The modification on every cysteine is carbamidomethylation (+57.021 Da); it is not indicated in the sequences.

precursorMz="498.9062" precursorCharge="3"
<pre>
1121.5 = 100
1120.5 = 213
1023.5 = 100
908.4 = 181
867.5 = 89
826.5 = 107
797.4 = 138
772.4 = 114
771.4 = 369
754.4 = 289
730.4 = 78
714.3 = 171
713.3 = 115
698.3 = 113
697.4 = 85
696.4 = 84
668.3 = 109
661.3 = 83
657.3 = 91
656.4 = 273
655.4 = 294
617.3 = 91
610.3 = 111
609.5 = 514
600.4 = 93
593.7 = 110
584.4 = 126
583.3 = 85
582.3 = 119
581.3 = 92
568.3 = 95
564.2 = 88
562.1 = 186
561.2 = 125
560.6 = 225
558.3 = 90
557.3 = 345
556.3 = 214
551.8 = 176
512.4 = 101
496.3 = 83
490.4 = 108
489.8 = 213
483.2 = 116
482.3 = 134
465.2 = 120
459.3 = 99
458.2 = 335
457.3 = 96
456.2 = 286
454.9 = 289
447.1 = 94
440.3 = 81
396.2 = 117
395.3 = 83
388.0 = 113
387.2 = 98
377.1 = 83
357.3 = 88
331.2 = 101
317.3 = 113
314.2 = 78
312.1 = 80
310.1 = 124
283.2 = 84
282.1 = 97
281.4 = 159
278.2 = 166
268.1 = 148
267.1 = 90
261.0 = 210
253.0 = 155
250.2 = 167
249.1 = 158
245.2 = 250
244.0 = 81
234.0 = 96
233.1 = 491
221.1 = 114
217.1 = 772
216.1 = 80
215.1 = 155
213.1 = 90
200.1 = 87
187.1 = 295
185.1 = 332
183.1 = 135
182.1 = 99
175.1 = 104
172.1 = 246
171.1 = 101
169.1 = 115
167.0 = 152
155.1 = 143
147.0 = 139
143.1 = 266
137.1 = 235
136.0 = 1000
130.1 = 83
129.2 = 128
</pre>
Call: YNPPDHDVVAMAR[+10.0083]
Match confidence: 99%
Modifications: a heavy SILAC label on R13 | Molecular formula: C58[13C]6H97N15[15N]4O20S | Theoretical neutral mass: 1493.6961 Da | Intensity explained: 29% | Protein match: Bromodomain-containing protein 2 (BRD2, P25440) | Species: Homo sapiens
Peak annotations: 136.0 [immonium Y], 609.5 [y11++], 771.4 [y7+], 557.3 [y5+], 458.2 [y4+], 185.1 [y1+], 454.9 [y8++], 1120.5 [y10+], 261.0 [b2-NH3+], 908.4 [y8+], 278.2 [b2+], 167.0 [y1-H2O+], 772.4 [y7+ iso1], 512.4 [y9++], 1023.5 [y9+], 1121.5 [y10+ iso1], 459.3 [y4+ iso1], 387.2 [y3+], 558.3 [y5+ iso1]

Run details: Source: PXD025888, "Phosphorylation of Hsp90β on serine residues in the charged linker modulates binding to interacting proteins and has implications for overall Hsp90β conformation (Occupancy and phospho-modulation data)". The sample is from Homo sapiens. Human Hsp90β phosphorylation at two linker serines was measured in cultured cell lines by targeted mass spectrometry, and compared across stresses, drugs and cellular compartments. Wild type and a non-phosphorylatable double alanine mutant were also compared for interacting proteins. Instrument used: Orbitrap Fusion. MS2 resolution: low (0.5 m/z tolerance).